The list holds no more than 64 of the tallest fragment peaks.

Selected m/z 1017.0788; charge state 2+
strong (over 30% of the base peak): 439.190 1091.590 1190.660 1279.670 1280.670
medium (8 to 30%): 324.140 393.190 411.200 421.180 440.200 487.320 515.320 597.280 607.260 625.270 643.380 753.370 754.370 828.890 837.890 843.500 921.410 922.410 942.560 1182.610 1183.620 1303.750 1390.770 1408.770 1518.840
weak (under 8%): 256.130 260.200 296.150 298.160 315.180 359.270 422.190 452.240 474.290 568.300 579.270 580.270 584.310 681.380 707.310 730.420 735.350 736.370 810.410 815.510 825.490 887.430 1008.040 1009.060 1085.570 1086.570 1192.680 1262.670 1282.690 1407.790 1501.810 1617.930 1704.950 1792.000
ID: KISSVQSIVPALEIANAHR
Reliability: 99%
Modifications: none | Theoretical neutral mass: 2032.1429 Da | Precursor error: +0.1 ppm | Matched intensity: 35% | Cleavages seen: 11 of 18 | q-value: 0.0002
Labelled peaks:
1091.590 y10
1190.660 y11
1390.770 y13
942.560 b9
1518.840 y14
843.500 b8
1303.750 y12
515.320 b5
643.380 b6
1501.810 y14-NH3
810.410 y7
681.380 y6
1792.000 y17
1617.930 y15
730.420 b7
1704.950 y16
825.490 b8-H2O
568.300 y5

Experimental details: The sample derives from Rattus norvegicus. Proteins were cut into peptides with trypsin. Instrument | Q Exactive HF-X.